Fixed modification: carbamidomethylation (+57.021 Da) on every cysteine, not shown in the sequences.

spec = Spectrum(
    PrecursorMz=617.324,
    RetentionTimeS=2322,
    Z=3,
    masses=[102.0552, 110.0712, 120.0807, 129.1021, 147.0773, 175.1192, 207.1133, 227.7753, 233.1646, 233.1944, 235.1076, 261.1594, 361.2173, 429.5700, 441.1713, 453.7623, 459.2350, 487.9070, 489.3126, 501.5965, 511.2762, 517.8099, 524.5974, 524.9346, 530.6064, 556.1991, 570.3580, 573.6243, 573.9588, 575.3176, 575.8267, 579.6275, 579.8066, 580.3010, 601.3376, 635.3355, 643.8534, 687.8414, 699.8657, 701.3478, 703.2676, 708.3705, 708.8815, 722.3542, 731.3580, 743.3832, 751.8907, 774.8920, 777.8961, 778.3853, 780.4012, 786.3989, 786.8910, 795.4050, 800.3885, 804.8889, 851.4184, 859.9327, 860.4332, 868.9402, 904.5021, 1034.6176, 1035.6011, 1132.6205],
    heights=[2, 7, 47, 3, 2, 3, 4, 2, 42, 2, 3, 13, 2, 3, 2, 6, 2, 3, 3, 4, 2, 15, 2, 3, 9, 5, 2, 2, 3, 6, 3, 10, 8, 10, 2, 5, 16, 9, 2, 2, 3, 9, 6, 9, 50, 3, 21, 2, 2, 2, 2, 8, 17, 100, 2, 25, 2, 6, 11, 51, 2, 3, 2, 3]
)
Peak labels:
489.3126	y4
1034.6176	y8
517.8099	y8 2+
575.3176	y9 2+
643.8534	y10 2+
708.3705	y11 2+
751.8907	y12 2+
501.5965	y12 3+
795.4050	y13 2+
530.6064	y13 3+
868.9402	y14 2+
579.6275	y14 3+
261.1594	b2
129.1021	y1-H2O
601.3376	y5-NH3
904.5021	y7-NH3
1132.6205	y9-NH3
635.3355	y10-NH3 2+
699.8657	y11-NH3 2+
743.3832	y12-NH3 2+
786.3989	y13-H2O 2+
786.8910	y13-NH3 2+
859.9327	y14-H2O 2+
860.4332	y14-NH3 2+
233.1646	a2
207.1133	internal FS-CO
235.1076	internal FS
441.1713	internal SSEH
102.0552	imm. E
110.0712	imm. H
120.0807	imm. F
Possible peptides:
  IFSSEHDIFRESVRK: secure
Formula: C82H128N24O25
Bond coverage: 8 of 14
Protein's organism: Mus musculus
Neutral mass: 1848.950 Da

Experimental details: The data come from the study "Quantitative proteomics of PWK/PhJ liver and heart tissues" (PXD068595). The sample was obtained from Mus musculus. Tissue powder lysed in guanidine hydrochloride, reduced, alkylated, trypsin digested, SPE desalted; nanoLC on 50 cm C18 column, Orbitrap Exploris 480, BoxCar DDA acquisition for individual samples; high-pH fractionated pooled library acquired by DDA. Sample details: strain: PWK/PhJ; material: heart. Enzymatic digestion was performed using trypsin. The spectra come from Orbitrap Exploris 480, and fragmentation was by HCD.